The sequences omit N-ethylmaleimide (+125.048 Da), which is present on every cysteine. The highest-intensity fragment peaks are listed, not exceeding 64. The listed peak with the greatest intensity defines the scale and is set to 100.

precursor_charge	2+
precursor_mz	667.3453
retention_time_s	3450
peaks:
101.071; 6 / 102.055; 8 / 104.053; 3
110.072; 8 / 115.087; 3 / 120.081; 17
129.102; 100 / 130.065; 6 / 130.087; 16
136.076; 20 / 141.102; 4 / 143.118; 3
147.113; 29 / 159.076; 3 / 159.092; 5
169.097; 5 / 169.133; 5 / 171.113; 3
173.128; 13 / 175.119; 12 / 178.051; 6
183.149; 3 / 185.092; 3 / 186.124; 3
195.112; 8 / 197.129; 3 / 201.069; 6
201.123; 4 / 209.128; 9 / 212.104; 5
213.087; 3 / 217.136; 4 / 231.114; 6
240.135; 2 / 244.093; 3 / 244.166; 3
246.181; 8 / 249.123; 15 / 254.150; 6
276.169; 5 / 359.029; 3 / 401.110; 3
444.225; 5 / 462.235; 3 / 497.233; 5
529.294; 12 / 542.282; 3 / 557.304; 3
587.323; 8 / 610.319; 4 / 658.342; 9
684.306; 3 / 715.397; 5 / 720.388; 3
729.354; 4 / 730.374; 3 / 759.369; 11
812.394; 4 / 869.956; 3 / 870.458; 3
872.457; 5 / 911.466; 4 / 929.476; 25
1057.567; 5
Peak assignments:
a1 102.055
imm. F 120.081
y1-H2O 129.102
y1-NH3 130.087
y1 147.113
y2 246.181
a2 249.123
internal-GDC 401.110
b4-H2O 444.225
b4 462.235
y9^2+ 529.294
b5-H2O 557.304
y4 587.323
precursor-H2O^2+ 658.342
b7-H2O 729.354
y6 759.369
y7 872.457
y8-H2O 911.466
y8 929.476
y9 1057.567
Candidate: EFKGLGDCLVK, almost certain
Calculated monoisotopic mass: 1332.6748 Da
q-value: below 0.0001
Protein: ADP/ATP translocase 2 (Slc25a5, Q09073)
Organism: Rattus norvegicus
Observed mass: 1332.676 Da
Stretches of unproven order: E1-F2, G6-D7, C8-L9

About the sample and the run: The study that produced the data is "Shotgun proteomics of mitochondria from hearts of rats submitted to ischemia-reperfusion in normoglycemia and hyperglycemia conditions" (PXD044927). The sample was sourced from Rattus norvegicus. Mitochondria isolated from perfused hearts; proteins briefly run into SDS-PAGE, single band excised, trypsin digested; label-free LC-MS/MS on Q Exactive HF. The digestion used trypsin. The peptides were measured on Q Exactive HF.